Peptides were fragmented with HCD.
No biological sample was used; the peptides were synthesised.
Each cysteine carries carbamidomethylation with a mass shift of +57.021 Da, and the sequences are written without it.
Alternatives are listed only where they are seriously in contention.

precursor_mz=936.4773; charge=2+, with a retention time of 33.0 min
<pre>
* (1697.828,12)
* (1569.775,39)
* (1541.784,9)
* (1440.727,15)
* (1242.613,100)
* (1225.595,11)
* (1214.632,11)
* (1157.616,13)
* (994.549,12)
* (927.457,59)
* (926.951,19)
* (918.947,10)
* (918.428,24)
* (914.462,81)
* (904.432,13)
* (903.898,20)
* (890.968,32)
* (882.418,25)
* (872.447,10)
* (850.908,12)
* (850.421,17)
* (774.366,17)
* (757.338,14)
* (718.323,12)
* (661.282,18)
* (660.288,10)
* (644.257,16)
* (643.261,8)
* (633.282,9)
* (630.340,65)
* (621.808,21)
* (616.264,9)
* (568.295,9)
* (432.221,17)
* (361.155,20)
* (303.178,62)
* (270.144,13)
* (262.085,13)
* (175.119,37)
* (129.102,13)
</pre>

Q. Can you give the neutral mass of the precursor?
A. 1870.940 Da = 2 × (m/z − 1.00728).

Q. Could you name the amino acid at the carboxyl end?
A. R, arginine.

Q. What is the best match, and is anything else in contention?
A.
1. TCVLRPPGIYGPEEQR | confident

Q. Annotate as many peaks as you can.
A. 175.119 y1+; 303.178 y2+; 432.221 y3+; 1242.613 y11+; 621.808 y11++; 262.085 b2+; 361.155 b3+; 630.340 b5+; 994.549 b9+; 1157.616 b10+; 1214.632 b11+; 1440.727 b13+; 1569.775 b14+; 1697.828 b15+; 1225.595 y11-NH3+; 1541.784 a14+

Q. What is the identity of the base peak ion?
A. That's y11+ at m/z 1242.613, in other words the last 11 residues (PPGIYGPEEQR), charge 1+.

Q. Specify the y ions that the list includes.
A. y1, y2, y3 and y11.